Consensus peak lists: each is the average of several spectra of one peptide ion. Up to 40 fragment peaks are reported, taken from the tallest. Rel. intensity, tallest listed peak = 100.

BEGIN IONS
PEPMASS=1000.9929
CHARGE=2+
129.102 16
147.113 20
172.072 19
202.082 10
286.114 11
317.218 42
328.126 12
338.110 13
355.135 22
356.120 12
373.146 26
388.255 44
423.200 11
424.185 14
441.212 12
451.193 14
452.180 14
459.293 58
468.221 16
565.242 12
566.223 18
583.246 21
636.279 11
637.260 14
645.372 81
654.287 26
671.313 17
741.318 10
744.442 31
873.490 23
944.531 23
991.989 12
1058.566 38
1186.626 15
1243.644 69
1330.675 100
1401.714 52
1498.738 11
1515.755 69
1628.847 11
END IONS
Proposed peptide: GNNSLNASGQNAEVWAAGLK - 99%
Modified residues: none
Explained intensity: 86%
Matched peaks:
  129.10 y1-H2O
  147.11 y1
  172.07 b2
  202.08 internal-NS
  286.11 b3
  317.22 y3
  355.14 b4-H2O
  356.12 b4-NH3
  373.15 b4
  388.26 y4
  459.29 y5
  468.22 b5-H2O
  583.25 b6-NH3
  645.37 y6
  654.29 b7-NH3
  671.31 b7
  741.32 b8-NH3
  744.44 y7
  873.49 y8
  944.53 y9
  991.99 parent-H2O++
  1058.57 y10
  1186.63 y11
  1243.64 y12
  1330.68 y13
  1401.71 y14
  1498.74 y15-NH3
  1515.76 y15
  1628.85 y16

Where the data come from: The biological source of the sample is Escherichia coli. The data were collected using HCD fragmentation.